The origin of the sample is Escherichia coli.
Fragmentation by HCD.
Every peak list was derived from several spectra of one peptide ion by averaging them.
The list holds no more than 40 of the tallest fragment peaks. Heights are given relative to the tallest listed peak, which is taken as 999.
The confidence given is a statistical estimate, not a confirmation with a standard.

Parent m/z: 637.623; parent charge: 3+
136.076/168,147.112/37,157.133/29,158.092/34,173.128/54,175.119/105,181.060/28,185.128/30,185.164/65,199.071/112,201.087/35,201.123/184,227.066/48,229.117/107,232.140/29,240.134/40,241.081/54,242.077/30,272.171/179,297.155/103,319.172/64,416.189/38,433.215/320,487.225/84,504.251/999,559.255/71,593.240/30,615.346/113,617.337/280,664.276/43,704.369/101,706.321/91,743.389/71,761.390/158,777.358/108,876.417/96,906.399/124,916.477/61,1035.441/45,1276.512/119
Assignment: LPSTC[+57.0215]FAEEDGSIANSGR, confident
PTMs: carbamidomethylation on C5; Chemical formula: C78H123N23O31S; Calculated monoisotopic mass: 1909.8476 Da; Explained intensity: 73%; Protein: Formate dehydrogenase, nitrate-inducible, major subunit (fdnG, P24183); Protein positions: 614-631; Taxon: Escherichia coli; Order taken from the database: L1-C5
Peak identities: 504.251 (y5); 433.215 (y4); 617.337 (y6); 201.123 (internal-SI); 761.390 (y8); 906.399 (b8); 1276.512 (b12-H2O); 777.358 (b7); 175.119 (y1); 704.369 (y7); 876.417 (y9); 706.321 (b6); 487.225 (y5-NH3); 559.255 (b5); 319.172 (y3); 173.128 (internal-SI-CO); 1035.441 (b9); 664.276 (internal-PSTC[+57.0215]FA); 416.189 (y4-NH3); 201.087 (internal-AE); 158.092 (y1-NH3); 185.128 (internal-IA); 593.240 (internal-PSTC[+57.0215]F); 232.140 (y2); 157.133 (internal-IA-CO)